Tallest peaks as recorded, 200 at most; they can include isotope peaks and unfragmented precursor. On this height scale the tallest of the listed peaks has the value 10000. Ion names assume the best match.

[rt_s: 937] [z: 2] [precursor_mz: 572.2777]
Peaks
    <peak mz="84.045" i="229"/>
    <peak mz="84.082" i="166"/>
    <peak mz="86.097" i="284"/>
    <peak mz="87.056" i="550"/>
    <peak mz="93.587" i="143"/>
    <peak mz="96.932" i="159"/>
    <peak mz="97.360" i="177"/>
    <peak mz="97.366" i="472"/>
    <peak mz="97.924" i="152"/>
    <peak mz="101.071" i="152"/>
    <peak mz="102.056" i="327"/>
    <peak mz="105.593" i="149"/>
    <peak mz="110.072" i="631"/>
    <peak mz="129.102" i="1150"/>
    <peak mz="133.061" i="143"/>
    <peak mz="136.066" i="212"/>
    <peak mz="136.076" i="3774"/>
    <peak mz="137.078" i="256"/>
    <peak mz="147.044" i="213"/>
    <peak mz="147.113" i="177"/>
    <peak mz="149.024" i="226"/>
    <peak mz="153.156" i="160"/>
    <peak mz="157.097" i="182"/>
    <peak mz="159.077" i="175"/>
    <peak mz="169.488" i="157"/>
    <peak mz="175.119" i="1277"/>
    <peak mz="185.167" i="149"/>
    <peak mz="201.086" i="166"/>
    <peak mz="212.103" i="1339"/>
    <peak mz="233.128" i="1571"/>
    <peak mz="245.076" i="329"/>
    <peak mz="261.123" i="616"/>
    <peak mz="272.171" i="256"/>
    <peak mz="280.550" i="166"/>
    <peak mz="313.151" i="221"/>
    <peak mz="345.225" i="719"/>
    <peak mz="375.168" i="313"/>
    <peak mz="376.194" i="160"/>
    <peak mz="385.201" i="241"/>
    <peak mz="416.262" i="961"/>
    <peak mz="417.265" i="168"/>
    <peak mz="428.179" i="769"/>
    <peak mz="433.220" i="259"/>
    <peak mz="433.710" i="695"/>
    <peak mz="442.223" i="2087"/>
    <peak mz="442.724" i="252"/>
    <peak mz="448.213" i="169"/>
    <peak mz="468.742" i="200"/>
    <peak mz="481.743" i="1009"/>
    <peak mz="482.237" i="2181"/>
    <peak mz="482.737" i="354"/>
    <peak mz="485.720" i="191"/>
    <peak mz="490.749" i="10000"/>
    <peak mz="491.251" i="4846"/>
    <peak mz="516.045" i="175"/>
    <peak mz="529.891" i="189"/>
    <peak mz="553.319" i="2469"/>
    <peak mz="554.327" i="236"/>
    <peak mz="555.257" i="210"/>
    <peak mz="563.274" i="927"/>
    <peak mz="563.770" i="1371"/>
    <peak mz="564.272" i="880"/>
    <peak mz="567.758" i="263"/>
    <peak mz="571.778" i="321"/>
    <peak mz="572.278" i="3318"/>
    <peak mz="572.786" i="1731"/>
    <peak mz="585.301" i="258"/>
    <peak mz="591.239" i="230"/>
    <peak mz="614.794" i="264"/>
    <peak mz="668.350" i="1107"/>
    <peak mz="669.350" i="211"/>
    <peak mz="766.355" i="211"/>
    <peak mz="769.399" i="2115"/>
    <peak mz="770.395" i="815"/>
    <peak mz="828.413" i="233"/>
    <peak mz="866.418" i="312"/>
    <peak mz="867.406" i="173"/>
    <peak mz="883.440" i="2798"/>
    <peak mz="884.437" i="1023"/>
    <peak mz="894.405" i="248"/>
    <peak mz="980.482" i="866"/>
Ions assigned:
y1 +R	175.119
y3 +GL	345.225
y4 +A	416.262
y5 +H	553.319
y6 +D	668.350
y7 +T	769.399
y7^2	385.201
y8 +N	883.440
y8^2	442.223
y9 +P	980.482
y9^2	490.749
b2 +YP	261.123
b3 +N	375.168
b5 +TD	591.239
y7-18^2	376.194
y8-17	866.418
y8-18^2	433.220
y8-17^2	433.710
y9-18^2	481.743
y9-17^2	482.237
a2	233.128
p-18^2	563.274
p-17^2	563.770
p^2	572.278
internal PN	212.103
internal PNT	313.151
internal PNTD	428.179
imm L/I	86.097
imm N	87.056
imm H	110.072
imm Y	136.076
imm Y isotope	137.078
y4 isotope	417.265
y8^2 isotope	442.724
y9-17^2 isotope	482.737
y9^2 isotope	491.251
y5 isotope	554.327
p-17^2 isotope	564.272
y6 isotope	669.350
y7 isotope	770.395
y8 isotope	884.437
ID: YPNTDHAGLR
Reliability: 99%
Modifications: none
Mass error: -5.3 ppm
Explained intensity: 83%
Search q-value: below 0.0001
Residues the ladder does not order: G8-L9

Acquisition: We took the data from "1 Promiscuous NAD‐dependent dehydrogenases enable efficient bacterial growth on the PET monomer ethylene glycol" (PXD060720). The sample derives from Paracoccus denitrificans SD1. Protein digestion was performed with trypsin. Peptides were fragmented with HCD and the spectra were recorded on Orbitrap Exploris 480.